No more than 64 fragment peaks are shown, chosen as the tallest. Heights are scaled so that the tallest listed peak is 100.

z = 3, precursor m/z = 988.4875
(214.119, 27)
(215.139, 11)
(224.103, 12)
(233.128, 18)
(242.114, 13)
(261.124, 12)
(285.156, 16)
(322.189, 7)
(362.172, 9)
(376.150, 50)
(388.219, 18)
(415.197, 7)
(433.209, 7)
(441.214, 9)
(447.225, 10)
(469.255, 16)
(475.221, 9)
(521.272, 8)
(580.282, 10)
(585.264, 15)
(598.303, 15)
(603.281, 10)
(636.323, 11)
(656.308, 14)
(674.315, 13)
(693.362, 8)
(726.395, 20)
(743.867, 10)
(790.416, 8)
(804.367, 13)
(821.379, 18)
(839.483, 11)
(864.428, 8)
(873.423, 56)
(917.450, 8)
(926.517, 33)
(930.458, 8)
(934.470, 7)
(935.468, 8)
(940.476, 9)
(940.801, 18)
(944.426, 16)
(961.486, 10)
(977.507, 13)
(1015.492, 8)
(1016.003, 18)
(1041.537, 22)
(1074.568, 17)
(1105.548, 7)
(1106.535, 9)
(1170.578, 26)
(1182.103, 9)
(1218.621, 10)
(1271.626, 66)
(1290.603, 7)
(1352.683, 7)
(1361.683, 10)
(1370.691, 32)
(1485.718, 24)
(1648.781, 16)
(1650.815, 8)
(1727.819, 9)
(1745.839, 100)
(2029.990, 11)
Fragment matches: 322.189 y2 +FR; 469.255 y3 +F; 598.303 y4 +E; 726.395 y5 +K; 839.483 y6 +I; 926.517 y7 +S; 1041.537 y8 +D; 521.272 y8++; 1170.578 y9 +E; 1271.626 y10 +T; 636.323 y10++; 1370.691 y11 +V; 1485.718 y12 +D; 1648.781 y13 +Y; 1745.839 y14 +P; 873.423 y14++; 2029.990 y17 +GNL; 1015.492 y17++; 1361.683 y23++; 242.114 b2 +[Carbamidomethyl]-SP; 603.281 b5 +PYT; 674.315 b6 +A; 821.379 b7 +F; 934.470 b8 +L; 1105.548 b10 +GN; 1218.621 b11 +L; 580.282 y4-H2O; 1352.683 y11-H2O; 1727.819 y14-H2O; 864.428 y14-H2O++; 224.103 b2-H2O; 585.264 b5-H2O; 656.308 b6-H2O; 214.119 a2; 233.128 int PY-CO; 261.124 int PY; 285.156 int LGN; 362.172 int PYT; 376.150 int PYD; 433.209 int PYTA; 475.221 int PYDV; 693.362 int PYTAFL; 935.468 b8 isotope
Match: [Carbamidomethyl]-SPPYTAFLGNLPYDVTEDSIKEFFR, medium
Measured neutral mass: 2962.441 Da

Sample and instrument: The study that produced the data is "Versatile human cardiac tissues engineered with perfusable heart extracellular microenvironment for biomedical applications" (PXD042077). The material is from Sus scrofa domesticus. Sample details: material: decellularized heart extracellular matrix hydrogel. Proteins were proteolysed with trypsin. Note that the data were acquired on Q Exactive HF with HCD fragmentation.